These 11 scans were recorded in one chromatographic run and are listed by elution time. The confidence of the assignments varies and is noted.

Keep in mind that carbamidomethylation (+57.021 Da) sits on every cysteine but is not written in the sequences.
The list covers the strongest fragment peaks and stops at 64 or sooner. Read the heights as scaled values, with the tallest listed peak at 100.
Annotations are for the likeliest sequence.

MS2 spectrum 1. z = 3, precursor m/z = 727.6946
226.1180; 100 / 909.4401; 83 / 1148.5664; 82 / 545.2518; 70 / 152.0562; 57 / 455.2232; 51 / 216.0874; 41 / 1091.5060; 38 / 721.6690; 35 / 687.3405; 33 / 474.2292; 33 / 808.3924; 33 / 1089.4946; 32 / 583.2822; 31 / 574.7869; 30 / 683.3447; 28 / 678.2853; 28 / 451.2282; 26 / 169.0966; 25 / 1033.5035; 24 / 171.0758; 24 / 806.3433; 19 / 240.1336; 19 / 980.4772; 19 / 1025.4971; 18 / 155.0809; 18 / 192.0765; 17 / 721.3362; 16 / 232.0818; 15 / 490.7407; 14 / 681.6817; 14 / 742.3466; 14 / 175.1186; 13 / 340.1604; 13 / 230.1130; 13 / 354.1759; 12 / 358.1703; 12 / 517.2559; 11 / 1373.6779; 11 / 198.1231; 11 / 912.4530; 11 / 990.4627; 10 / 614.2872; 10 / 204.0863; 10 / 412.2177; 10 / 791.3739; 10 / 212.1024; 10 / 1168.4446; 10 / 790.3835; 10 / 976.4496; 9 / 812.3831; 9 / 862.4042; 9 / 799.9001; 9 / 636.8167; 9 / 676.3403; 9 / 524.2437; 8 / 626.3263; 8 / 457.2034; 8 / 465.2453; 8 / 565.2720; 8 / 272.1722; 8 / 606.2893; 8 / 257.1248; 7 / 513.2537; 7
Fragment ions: y1 +R (175.12), y2 +P (272.17), y5 +PEQ (626.33), y6 +G (683.34), y7 +E (812.38), y8 +P (909.44), y9 +A (980.48), y9^2 (490.74), y11 +PA (1148.57), y11^2 (574.79), y13 +PQ (1373.68), y13^2 (687.34), y15^2 +PQ (799.90), y17^2 +PQ (912.45), b2 +QT (230.11), b3 +Q (358.17), b4 +P (455.22), b5 +Q (583.28), b7 +PQ (808.39), b9 +PQ (1033.50), y10-18^2 (517.26), b2-18 (212.10), b3-18 (340.16), b5-18 (565.27), b7-18 (790.38), b7-17 (791.37), internal-GP (155.08), internal-PA (169.10), internal-QP-28 (198.12), internal-QP (226.12), internal-PAA (240.13), internal-QPQ (354.18), internal-QPQP (451.23), internal-PQPAA (465.25), internal-PQPQPQ (676.34)
Sequence: QTQPQPQPQPAAPEGPEQPR
How sure: 0.99
Theoretical neutral mass: 2180.0610 Da
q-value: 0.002
Order taken from the database: Q1-T2, P6-Q7, P8-Q9, P10-A11, P16-Q18

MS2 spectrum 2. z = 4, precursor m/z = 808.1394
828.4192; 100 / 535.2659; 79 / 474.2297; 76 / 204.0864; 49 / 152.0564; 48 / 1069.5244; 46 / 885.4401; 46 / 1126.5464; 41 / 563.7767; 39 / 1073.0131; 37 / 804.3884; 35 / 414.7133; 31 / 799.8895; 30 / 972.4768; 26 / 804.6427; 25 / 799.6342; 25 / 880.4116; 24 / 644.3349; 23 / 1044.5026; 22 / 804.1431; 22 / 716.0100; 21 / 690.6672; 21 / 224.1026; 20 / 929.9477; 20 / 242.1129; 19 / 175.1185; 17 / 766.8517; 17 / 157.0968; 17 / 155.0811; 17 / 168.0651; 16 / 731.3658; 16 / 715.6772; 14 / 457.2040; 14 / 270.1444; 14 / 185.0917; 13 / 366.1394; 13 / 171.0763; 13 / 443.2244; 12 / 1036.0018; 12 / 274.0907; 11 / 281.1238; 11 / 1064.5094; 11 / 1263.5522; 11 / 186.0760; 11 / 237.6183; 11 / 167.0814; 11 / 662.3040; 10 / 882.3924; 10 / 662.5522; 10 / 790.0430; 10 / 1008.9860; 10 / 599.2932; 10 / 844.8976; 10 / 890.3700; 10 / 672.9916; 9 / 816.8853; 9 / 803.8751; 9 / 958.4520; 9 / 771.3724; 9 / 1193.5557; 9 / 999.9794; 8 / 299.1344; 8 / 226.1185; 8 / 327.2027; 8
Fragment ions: y1 +R (175.12), y4 +P(ox)GE (474.23), y4^2 (237.62), y6 +GL (644.33), y7 +S (731.37), y8 +P (828.42), y8^2 (414.71), y9 +G (885.44), y9^2 (443.22), y10 +S (972.48), y17^2 (771.37), y18^2 +G (799.89), b2 +GP (155.08), b3 +S (242.11), b4 +G (299.13), b14 (1263.55), b17^2 +P(ox)GV (766.85), b19^2 +VG (844.90), b20^2 +A (880.41), b21^2 +V (929.95), b22^2 +G (958.45), b23^2 +T (1008.99), b24^2 +A (1044.50), b25^2 +G (1073.01), y4-17 (457.20), b3-18 (224.10), b4-18 (281.12), b23-18^2 (999.98), prec-17^4 (803.88), internal-GV (157.10), internal-PS-18 (167.08), internal-P(ox)G (171.08), internal-PS (185.09), internal-P(ox)GV (270.14), internal-VVGA (327.20)
Sequence: GPSGPP(ox)GPDGNKGEP(ox)GVVGAVGTAGP(ox)SGPSGLP(ox)GER
How sure: 0.55

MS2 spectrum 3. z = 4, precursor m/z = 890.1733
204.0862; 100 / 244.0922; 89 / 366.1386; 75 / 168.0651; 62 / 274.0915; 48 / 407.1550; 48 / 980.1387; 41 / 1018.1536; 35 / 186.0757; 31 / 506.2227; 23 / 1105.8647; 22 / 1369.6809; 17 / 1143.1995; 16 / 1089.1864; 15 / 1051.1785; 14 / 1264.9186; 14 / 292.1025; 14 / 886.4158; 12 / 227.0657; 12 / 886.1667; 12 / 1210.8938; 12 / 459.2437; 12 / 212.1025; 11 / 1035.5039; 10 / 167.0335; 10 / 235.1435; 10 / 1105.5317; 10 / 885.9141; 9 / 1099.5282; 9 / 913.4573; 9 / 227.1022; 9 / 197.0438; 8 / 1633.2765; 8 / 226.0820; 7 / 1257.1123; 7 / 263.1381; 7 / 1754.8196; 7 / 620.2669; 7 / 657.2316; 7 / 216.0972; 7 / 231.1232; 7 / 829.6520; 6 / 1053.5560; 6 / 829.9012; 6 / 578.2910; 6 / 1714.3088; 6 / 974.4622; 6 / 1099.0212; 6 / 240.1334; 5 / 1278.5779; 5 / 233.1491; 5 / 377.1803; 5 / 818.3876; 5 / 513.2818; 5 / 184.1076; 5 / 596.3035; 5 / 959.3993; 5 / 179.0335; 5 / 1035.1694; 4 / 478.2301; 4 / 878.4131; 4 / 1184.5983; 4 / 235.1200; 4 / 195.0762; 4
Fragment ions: y2 +TI (233.15), y4 +PE (459.24), y5 +H (596.30), y9 (1053.56), y10 +M (1184.60), y15 (1754.82), y19^2 (1099.02), y26^3 (980.14), y27^3 +N (1018.15), y28^3 +V (1051.18), y29^3 +Y (1105.53), b2 +DQ (244.09), b3 +Y (407.16), b4 +V (506.22), b5 +N (620.27), y5-18 (578.29), b2-18 (226.08), b2-17 (227.07), a2 (216.10), a4 (478.23), prec-17^4 (885.91), internal-YVN (377.18), prec-17^4 M+1 (886.17), prec-17^4 M+2 (886.42), y19^2 M+1 (1099.53), y29^3 M+1 (1105.86)
Sequence: DQYVNPNSQTTLGQEKPSEQEMSEIKHPETI
How sure: 0.90
Theoretical neutral mass: 3556.6628 Da
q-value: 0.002
Order taken from the database: D1-Q2, P6-L12, G13-K16, P17-E21, S23-K26, P28-E29, T30-I31

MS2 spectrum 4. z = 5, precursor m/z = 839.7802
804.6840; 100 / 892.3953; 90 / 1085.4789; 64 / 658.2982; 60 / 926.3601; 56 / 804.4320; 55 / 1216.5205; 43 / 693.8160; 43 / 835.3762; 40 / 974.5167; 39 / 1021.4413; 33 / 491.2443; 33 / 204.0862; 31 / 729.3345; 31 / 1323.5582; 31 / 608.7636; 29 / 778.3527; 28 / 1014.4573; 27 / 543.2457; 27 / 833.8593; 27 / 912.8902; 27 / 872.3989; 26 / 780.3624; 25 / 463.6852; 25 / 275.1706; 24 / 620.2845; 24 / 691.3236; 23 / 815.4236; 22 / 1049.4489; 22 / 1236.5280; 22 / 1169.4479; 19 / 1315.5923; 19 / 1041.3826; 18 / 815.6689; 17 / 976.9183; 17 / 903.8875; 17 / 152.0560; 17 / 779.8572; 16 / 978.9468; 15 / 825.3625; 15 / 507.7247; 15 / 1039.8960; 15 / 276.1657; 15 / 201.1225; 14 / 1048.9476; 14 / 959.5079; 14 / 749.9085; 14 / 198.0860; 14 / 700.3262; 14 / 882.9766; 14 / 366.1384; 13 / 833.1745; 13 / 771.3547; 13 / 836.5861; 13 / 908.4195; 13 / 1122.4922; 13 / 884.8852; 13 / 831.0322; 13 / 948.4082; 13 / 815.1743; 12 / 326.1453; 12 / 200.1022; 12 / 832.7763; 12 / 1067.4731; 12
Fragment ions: y7 (926.36), y7^2 (463.69), y8 +D (1041.38), y10 +GA (1169.45), y23^2 (1323.56), b2 +KF (276.17)
Sequence: KFPSGTFEQVSQ(deam)LVKEVVSLTEACCAEGADPDCYDTR
How sure: 0.15
Lower-ranked matches: KFPSGTFEQ(deam)VSQLVKEVVSLTEACCAEGADPDCYDTR - 0.15; KFPSGTFEQVSQLVKEVVSLTEACCAEGADPDCYDTR via the M+1 peak - 0.10
The extra dalton could be deamidation or an isotope peak.

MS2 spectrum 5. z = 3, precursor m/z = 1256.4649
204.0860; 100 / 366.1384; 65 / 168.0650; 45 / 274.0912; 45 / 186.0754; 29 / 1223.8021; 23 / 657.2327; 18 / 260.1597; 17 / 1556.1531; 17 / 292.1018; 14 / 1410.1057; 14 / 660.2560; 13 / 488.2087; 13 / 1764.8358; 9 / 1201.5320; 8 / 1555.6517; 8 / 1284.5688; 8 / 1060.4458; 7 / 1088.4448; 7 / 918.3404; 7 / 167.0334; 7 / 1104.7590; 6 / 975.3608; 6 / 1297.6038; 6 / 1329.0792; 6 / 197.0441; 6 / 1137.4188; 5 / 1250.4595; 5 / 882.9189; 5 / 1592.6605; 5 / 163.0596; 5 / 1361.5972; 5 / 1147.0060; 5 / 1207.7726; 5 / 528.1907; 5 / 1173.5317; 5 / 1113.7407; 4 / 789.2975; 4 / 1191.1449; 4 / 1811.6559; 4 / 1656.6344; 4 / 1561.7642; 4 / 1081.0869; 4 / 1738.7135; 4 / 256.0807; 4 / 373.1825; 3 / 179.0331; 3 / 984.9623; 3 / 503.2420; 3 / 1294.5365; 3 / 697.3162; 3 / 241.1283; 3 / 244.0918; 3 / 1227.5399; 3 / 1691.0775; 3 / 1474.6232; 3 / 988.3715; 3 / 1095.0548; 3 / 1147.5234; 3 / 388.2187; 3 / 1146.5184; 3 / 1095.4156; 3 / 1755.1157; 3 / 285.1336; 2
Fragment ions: y2 +LQ (260.16), y4 +GA (388.22), y5 +D (503.24), b3 +TRD (373.18), b4 +D (488.21), b6 +GD (660.26), b7 +E (789.30), b8 +E (918.34), b9 +G (975.36), b10 +L (1088.44), b11 +L (1201.53), b2-17 (241.13), b12-98 (1284.57), b17-98^2 (988.37), a10 (1060.45), a11 (1173.53), prec-98^3 (1223.80), prec-18^3 (1250.46)
Sequence: TRDDGDEEGLLT(ph)HS(ph)EEELEHS(ph)QDTDADDGALQ
How sure: 0.50
Lower-ranked matches: TRDDGDEEGLLT(ph)HS(ph)EEELEHSQDT(ph)DADDGALQ - 0.25
Localization is not certain.

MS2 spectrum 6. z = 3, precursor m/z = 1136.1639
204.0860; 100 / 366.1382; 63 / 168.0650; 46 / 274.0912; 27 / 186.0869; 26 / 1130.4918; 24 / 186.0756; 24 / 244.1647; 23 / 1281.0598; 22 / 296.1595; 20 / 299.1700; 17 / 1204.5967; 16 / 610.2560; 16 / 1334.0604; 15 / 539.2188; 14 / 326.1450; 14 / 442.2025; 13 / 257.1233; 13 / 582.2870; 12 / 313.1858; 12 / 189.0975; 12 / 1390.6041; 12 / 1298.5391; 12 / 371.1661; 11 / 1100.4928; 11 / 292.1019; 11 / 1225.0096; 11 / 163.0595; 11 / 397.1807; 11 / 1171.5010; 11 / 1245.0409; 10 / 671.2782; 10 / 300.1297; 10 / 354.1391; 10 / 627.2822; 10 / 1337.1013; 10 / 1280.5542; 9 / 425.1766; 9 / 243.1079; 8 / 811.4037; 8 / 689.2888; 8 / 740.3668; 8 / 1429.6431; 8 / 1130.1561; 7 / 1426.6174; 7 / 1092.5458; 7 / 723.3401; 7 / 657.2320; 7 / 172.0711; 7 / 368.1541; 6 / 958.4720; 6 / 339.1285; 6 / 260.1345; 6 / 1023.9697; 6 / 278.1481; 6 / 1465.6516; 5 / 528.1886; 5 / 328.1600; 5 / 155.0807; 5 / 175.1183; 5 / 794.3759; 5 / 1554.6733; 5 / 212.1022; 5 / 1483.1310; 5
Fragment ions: y2 +PK (244.16), y6 (689.29), y22^2 (1225.01), y23^2 +F (1298.54), y24^2 +A (1334.06), y25^2 +L (1390.60), y27^2 +NA (1483.13), b3 +GGG (172.07), b4 +Q (300.13), b5 +A (371.17), b6 +A (442.20), b8 +NA (627.28), b9 +L (740.37), b10 +A (811.40), b11 +F (958.47), y6-18 (671.28), b5-17 (354.14), b6-17 (425.18), b7-17 (539.22), b8-17 (610.26), b9-17 (723.34), b10-17 (794.38), prec-18^3 (1130.16), prec-17^3 (1130.49), internal-GGQ (243.11), internal-GQA (257.12), internal-NAL (299.17), internal-GQAA (328.16)
Sequence: GGGQAANALAFGNSWQEETRPGCGATEP(ox)GDCPK
How sure: 0.40

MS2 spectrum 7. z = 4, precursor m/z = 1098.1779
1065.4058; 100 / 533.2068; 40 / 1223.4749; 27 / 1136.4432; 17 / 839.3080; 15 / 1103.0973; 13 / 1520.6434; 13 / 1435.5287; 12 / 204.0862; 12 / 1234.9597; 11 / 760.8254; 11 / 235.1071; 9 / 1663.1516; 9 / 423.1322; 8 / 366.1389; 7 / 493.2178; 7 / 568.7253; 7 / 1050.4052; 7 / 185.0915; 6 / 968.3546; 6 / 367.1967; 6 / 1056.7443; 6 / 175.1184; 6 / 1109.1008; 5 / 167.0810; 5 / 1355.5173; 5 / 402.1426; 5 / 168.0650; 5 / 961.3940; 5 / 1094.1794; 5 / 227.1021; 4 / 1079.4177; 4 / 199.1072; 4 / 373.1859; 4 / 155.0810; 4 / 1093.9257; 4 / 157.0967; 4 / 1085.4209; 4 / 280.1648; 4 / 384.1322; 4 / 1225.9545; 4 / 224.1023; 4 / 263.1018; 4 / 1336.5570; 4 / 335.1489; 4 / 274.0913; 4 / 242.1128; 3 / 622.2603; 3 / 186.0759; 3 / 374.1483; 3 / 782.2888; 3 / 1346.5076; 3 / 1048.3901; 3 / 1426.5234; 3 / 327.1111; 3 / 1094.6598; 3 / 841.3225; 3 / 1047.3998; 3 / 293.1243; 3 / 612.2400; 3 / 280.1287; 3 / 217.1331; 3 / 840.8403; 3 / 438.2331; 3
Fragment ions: y1 +R (175.12), y2 +C (335.15), y4 +SA (493.22), y5 +E (622.26), y6 +C (782.29), y7 +G (839.31), y8 +E (968.35), y9 +P (1065.41), y9^2 (533.21), y10 +A (1136.44), y10^2 (568.73), y11 +S (1223.47), y11^2 (612.24), y12 +L (1336.56), y14 +PS (1520.64), y14^2 (760.83), y15^2 +C (840.84), y18^2 +PGS (961.39), b2 +DF (263.10), b3 +C (423.13), b20^2 (1234.96), b23^2 +PGS (1355.52), b24^2 +C (1435.53), b28^3 (1085.42), b29^2 +A (1663.15), b29^3 (1109.10), y9-18 (1047.40), b20-18^2 (1225.95), b23-18^2 (1346.51), b24-18^2 (1426.52), a2 (235.11), prec-17^4 (1093.93), internal-PG (155.08), internal-PS-28 (157.10), internal-PS-18 (167.08), internal-PS (185.09), internal-PE-28 (199.11), internal-PGS-18 (224.10), internal-PE (227.10), internal-PGS (242.11), internal-PFQ (373.19), internal-SCPG (402.14), prec-17^4 M+1 (1094.18)
Sequence: DFCPFQCPAHSHYELCGDSCPGSCPSLSAPEGCESACR
How sure: 0.90
Theoretical neutral mass: 4388.6843 Da
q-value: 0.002
Order taken from the database: D1-F2, P4-C20, P21-S23, P25-S26, S35-A36

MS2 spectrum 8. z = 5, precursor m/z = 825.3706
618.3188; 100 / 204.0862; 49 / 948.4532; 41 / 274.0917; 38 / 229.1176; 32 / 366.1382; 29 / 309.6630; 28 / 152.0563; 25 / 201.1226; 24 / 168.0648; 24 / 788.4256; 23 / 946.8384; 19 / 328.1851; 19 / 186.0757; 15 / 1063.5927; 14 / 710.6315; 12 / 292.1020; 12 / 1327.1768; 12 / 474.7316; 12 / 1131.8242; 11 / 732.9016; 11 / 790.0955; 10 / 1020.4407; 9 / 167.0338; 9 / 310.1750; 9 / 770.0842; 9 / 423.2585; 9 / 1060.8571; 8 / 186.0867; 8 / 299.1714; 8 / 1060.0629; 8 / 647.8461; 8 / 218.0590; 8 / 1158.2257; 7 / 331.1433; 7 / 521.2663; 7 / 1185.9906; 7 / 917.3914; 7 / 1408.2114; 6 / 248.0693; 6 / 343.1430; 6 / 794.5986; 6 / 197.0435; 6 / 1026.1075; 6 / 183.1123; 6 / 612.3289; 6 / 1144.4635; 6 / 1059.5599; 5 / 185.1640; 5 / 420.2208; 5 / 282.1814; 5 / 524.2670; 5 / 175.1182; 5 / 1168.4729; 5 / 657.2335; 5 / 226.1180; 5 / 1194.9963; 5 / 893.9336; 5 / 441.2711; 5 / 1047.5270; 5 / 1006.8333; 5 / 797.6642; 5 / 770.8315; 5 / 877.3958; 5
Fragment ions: y1 +R (175.12), y4 +GTS (420.22), y5 +T (521.27), y6 +P (618.32), y6^2 (309.66), y8 +GL (788.43), y9 +C (948.45), y9^2 (474.73), y10 +V (1047.53), y10^2 (524.27), b2 +EV (229.12), b3 +V (328.19), b4 +L (441.27), b27^3 (1026.11), b3-18 (310.18), b4-18 (423.26), a2 (201.12), internal-CG (218.06), internal-SC (248.07), internal-CGL (331.14)
Sequence: EVVLSCPN(deam)GGSLTHTYTHIESCQCQDTVCGLPTGTSR
How sure: 0.65

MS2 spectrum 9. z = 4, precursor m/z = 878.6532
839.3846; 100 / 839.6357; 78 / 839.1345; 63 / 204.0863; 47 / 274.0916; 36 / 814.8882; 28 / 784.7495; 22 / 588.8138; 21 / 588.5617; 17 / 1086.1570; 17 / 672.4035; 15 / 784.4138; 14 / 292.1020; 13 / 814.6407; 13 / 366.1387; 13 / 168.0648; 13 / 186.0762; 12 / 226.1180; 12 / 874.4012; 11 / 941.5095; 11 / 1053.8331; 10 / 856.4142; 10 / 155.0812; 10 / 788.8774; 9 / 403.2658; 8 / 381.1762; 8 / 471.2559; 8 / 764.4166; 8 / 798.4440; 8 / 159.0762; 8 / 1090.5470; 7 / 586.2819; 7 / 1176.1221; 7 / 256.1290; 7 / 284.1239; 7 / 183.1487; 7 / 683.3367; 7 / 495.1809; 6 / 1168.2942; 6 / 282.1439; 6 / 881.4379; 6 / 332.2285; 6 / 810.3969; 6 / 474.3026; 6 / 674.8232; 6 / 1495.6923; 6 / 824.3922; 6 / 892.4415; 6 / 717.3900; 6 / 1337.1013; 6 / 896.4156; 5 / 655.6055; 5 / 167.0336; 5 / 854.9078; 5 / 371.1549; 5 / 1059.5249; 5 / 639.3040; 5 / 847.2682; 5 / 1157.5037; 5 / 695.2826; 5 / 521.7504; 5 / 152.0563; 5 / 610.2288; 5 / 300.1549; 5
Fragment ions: y3 +GKK (332.23), y4 +A (403.27), y5 +A (474.30), y7 +PT (672.40), y9 +GS(ph) (896.42), y11 +TC (1157.50), y32^3 (1086.16), y33^4 +P (839.13), b2 +TG (159.08), b3 +P (256.13), b17^2 (810.40), b27^2 (1337.10), y9-98 (798.44), y11-98 (1059.52), y15-98 (1495.69), b12-18 (1090.55), prec-17^4 (874.40), y33^4 M+1 (839.38), y33^4 M+2 (839.64)
Sequence: TGPPADSSKPIGPDDAIDALSSDFTCGS(ph)PTAAGKK
How sure: 0.90
Theoretical neutral mass: 3510.5862 Da
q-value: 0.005
Order taken from the database: T1-G2, P4-I17, D18-F24, T25-C26, P29-T30, G33-K35

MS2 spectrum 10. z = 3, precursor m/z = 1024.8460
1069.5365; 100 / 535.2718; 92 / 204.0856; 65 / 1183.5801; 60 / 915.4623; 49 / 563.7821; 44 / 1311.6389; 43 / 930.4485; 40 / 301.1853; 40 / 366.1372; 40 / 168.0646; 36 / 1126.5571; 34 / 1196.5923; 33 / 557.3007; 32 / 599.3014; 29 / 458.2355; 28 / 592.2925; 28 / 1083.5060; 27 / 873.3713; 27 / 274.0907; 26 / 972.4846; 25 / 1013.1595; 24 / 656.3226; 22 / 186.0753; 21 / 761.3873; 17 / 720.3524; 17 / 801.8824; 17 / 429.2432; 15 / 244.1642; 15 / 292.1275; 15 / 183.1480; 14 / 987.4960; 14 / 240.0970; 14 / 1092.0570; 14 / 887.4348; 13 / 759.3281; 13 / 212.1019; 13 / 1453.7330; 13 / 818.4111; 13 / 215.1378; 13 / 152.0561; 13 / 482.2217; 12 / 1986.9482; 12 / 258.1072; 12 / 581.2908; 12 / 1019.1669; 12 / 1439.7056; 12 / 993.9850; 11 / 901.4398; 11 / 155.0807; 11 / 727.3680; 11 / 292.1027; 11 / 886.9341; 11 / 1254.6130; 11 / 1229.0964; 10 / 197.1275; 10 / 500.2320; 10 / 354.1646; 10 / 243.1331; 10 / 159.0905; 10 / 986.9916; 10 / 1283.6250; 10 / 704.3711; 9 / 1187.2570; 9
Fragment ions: y10^2 (599.30), y11 +N (1311.64), y11^2 (656.32), y12 +Q (1439.71), y12^2 (720.35), y13^2 +Y (801.88), b11 (1283.63), b7-18 (818.41), a3 (244.16), imm W (159.09)
Sequence: SAIYKWSDGKFVSYQNIATHQAQSWR via the M+1 peak
How sure: 0.30

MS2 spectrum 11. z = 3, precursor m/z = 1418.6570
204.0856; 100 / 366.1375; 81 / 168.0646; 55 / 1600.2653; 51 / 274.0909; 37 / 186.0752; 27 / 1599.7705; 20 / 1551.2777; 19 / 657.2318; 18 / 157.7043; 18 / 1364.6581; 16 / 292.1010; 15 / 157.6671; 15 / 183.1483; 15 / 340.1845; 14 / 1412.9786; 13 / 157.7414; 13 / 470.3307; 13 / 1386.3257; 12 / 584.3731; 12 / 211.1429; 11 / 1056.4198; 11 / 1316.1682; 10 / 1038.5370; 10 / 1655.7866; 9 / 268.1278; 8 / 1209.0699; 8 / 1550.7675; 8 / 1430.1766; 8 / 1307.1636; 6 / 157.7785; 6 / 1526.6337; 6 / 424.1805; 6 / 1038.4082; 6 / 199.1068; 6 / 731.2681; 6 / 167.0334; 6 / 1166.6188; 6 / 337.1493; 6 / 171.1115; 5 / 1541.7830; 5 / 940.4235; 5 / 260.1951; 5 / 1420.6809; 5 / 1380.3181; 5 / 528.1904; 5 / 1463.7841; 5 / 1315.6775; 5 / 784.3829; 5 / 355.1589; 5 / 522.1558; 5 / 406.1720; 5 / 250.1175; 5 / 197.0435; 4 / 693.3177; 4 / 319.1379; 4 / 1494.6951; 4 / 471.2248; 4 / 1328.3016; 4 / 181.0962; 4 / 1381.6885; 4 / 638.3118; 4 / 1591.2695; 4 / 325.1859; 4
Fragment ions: y2 +LK (260.20), y4 +PL (470.33), y5 +N (584.37), y11 (1166.62), y14 +PTV (1463.78), y19^2 (1038.54), y22^2 +SSS(ph) (1209.07), y25^2 +PTL (1364.66), y26^2 +M (1430.18), y27^2 +E (1494.70), y29^2 +PI (1599.77), b10 (1056.42), b14 (1526.63), y25-98^2 (1315.68), y29-98^2 (1550.77), y29-17^2 (1591.27), b5-18 (522.16), b10-18 (1038.41), prec-17^3 (1412.98), y25-98^2 M+1 (1316.17), y29-98^2 M+1 (1551.28), y29^2 M+1 (1600.27)
Sequence: SSS(ph)PTSSLTQPIEMPTLSSS(ph)PTEERPTVGPGQQDNPLLK
How sure: 0.30
Lower-ranked matches: S(ph)SSPTSSLTQPIEMPTLSSS(ph)PTEERPTVGPGQQDNPLLK - 0.15; SS(ph)SPTSSLTQPIEMPTLSSS(ph)PTEERPTVGPGQQDNPLLK - 0.10; SSS(ph)PTSSLTQPIEMPTLSS(ph)SPTEERPTVGPGQQDNPLLK - 0.05
Localization is not certain.

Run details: The proteins underwent trypsin digestion. The fragmentation method was HCD.